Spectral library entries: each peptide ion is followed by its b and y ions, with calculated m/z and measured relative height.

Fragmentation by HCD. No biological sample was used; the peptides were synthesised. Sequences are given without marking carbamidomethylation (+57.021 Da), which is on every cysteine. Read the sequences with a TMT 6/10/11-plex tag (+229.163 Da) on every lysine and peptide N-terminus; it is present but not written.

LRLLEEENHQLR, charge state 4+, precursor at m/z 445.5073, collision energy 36
175.119 Th / 5273 "y1"
250.181 Th / 1758 "b2^2"
277.164 Th / 3406 "y4^2"
288.203 Th / 5493 "y2"
306.723 Th / 439 "b3^2"
309.154 Th / 220 "y7^3"
334.185 Th / 659 "y5^2"
343.254 Th / 879 "b1"
363.265 Th / 989 "b4^2"
398.707 Th / 110 "y6^2"
416.262 Th / 10000 "y3"
427.787 Th / 3076 "b5^2"
455.256 Th / 1208 "b9^3"
492.308 Th / 5054 "b6^2"
497.942 Th / 220 "b10^3"
499.355 Th / 220 "b2"
527.749 Th / 220 "y8^2"
553.320 Th / 2197 "y4"
556.829 Th / 6265 "b7^2"
613.851 Th / 7144 "b8^2"
667.363 Th / 769 "y5"
682.380 Th / 330 "b9^2"
725.523 Th / 110 "b4"
796.406 Th / 330 "y6"
854.566 Th / 439 "b5"
925.449 Th / 220 "y7"
983.609 Th / 659 "b6"
1112.651 Th / 989 "b7"
1226.694 Th / 659 "b8"

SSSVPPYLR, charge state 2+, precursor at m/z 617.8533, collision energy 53
175.119 Th / 6201 "y1"
288.203 Th / 800 "y2"
317.202 Th / 2200 "b1"
404.234 Th / 3501 "b2"
491.266 Th / 10000 "b3"
548.319 Th / 700 "y4"
590.335 Th / 5000 "b4"
645.372 Th / 900 "y5"
687.387 Th / 200 "b5"
744.440 Th / 100 "y6"

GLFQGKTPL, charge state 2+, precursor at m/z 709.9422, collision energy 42
132.102 Th / 100 "y1"
229.155 Th / 4600 "y2"
287.192 Th / 9302 "b1"
330.202 Th / 600 "y3"
400.276 Th / 10000 "b2"
545.345 Th / 7300 "b6^2"
547.344 Th / 7100 "b3"
595.869 Th / 4199 "b7^2"
644.395 Th / 1000 "b8^2"
675.403 Th / 6099 "b4"
687.460 Th / 1100 "y4"
732.424 Th / 2900 "b5"
744.482 Th / 3601 "y5"
872.540 Th / 1300 "y6"
1019.609 Th / 1500 "y7"
1089.682 Th / 300 "b6"
1132.693 Th / 300 "y8"

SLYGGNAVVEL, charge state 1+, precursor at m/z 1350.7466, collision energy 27
317.202 Th / 500 "b1"
430.286 Th / 1400 "b2"
593.350 Th / 2600 "b3"
650.371 Th / 1200 "b4"
707.393 Th / 900 "b5"
821.435 Th / 2400 "b6"
892.473 Th / 5298 "b7"
921.468 Th / 300 "y9"
991.541 Th / 10000 "b8"
1034.552 Th / 200 "y10"
1090.609 Th / 7002 "b9"
1219.652 Th / 5400 "b10"

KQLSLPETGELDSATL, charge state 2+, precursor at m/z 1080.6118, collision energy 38
132.102 Th / 300 "y1"
233.150 Th / 1700 "y2"
587.428 Th / 3301 "b1"
678.419 Th / 3000 "b8^2"
706.929 Th / 3401 "b9^2"
715.487 Th / 3101 "b2"
771.451 Th / 10000 "b10^2"
827.993 Th / 1801 "b11^2"
828.571 Th / 3000 "b3"
885.506 Th / 5400 "b12^2"
915.603 Th / 7900 "b4"
929.022 Th / 1400 "b13^2"
964.541 Th / 300 "b14^2"
1028.687 Th / 7500 "b5"
1132.537 Th / 300 "y11"
1254.782 Th / 1400 "b7"
1355.830 Th / 500 "b8"
1412.851 Th / 300 "b9"
1541.894 Th / 600 "b10"

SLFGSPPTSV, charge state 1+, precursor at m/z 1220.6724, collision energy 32
205.118 Th / 100 "y2"
306.166 Th / 100 "y3"
317.202 Th / 1400 "b1"
403.219 Th / 1100 "y4"
430.286 Th / 2400 "b2"
500.271 Th / 10000 "y5"
577.355 Th / 2700 "b3"
587.304 Th / 200 "y6"
634.376 Th / 3401 "b4"
721.408 Th / 7500 "b5"
818.461 Th / 300 "b6"
1016.561 Th / 400 "b8"
1103.593 Th / 400 "b9"

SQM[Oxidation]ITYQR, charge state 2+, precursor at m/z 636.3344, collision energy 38
175.119 Th / 10000 "y1"
303.178 Th / 1200 "y2"
317.202 Th / 3101 "b1"
445.261 Th / 3701 "b2"
466.241 Th / 2300 "y3"
567.289 Th / 1200 "y4"
592.296 Th / 1801 "b3"
680.373 Th / 1100 "y5"
705.380 Th / 1000 "b4"
806.428 Th / 1400 "b5"
969.491 Th / 1100 "b6"
1097.550 Th / 700 "b7"